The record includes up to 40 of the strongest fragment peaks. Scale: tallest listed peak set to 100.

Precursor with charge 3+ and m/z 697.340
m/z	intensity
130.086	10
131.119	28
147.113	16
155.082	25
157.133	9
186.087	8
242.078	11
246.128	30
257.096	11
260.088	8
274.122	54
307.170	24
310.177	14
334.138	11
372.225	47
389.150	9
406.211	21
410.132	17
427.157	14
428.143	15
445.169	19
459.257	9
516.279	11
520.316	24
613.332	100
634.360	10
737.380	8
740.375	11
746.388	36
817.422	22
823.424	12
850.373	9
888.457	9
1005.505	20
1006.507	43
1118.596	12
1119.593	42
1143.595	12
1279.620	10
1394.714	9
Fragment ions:
130.086,y1-NH3
147.113,y1
155.082,int. PG
186.087,int. GQ
242.078,b3-H2O
260.088,b3
307.170,y7²⁺
372.225,y4
406.211,int. PGPPG
427.157,b5-H2O
428.143,b5-NH3
445.169,b5
459.257,y5
516.279,y6
613.332,y7
737.380,y17-H2O²⁺
746.388,y17²⁺
817.422,y9
823.424,y19²⁺
850.373,b10
888.457,y10
1394.714,y16
Peptide candidates: {"GSDGQPGPPGPPGTAGFPGSPGAK": "firm"}
Modified residues: none
Formula: C91H136N26O31
Monoisotopic mass: 2088.9865 Da
Explained intensity: 55%
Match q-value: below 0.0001
Organism: Mus musculus
Residues the ladder does not order: G1-D3, G4-Q5, P6-G7, P9-G10, P11-T14, G16-F17, P21-A23

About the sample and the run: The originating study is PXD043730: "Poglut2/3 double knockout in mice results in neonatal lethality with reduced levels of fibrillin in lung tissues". Biological source: Mus musculus. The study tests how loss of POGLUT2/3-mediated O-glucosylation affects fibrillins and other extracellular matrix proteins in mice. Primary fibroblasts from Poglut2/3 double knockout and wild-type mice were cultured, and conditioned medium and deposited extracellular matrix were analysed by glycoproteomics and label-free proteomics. Proteins were digested with trypsin. Tandem mass spectra were obtained on Q Exactive by means of HCD fragmentation.